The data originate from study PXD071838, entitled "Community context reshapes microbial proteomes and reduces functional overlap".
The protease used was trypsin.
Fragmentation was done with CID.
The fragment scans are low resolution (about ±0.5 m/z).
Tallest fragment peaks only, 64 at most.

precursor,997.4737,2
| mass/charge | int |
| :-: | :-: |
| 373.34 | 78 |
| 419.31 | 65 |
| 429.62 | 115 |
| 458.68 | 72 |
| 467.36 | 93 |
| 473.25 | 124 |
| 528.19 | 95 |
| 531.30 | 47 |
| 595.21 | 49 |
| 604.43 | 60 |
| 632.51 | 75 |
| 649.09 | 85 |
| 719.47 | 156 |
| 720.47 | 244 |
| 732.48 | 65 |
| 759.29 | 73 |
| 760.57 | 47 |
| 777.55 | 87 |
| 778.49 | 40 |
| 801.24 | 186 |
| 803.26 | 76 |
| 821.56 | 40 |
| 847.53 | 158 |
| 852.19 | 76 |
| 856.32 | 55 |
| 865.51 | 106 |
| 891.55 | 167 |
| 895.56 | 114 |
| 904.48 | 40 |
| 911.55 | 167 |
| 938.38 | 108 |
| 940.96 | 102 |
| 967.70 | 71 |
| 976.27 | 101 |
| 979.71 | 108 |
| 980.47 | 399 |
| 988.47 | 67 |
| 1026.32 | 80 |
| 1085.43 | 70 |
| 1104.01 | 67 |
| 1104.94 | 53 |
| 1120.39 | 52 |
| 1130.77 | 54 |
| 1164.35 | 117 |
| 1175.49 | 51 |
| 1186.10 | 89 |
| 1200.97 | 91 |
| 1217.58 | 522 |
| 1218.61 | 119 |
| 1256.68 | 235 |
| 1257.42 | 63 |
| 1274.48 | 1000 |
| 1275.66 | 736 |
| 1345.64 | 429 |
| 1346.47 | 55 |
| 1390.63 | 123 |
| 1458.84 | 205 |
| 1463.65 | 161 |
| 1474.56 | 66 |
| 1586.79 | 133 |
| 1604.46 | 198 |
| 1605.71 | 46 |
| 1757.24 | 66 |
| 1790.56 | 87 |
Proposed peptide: GDESFLAGPTQATDTLWGK - near certain, 99%
Modifications: none
Monoisotopic mass: 1992.9429 Da
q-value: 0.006
Source protein: Formate acetyltransferase (SAMN02745229_02783, A0A1M5ZWD1)
Residues: 42-60
Neutral mass: 1992.933 Da
Order taken from the database: G1-D2, E3-S4, P9-Q11, A12-T13, T15-K19
Fragment annotation:
mz,ion
604.43,y5
719.47,y6
891.55,y8
1217.58,y11
1274.48,y12
1345.64,y13
1458.84,y14
1605.71,y15
911.55,y17(2+)
649.09,b6
720.47,b7
777.55,b8
1390.63,b14
373.34,y3-NH3
1256.68,y12-H2O
759.29,b8-H2O
856.32,b9-H2O
1085.43,b11-H2O
1474.56,b15-NH3
1586.79,b16-H2O
1463.65,a15
988.47,prec-H2O(2+)
778.49,b8 isotope
1218.61,y11 isotope
1346.47,y13 isotope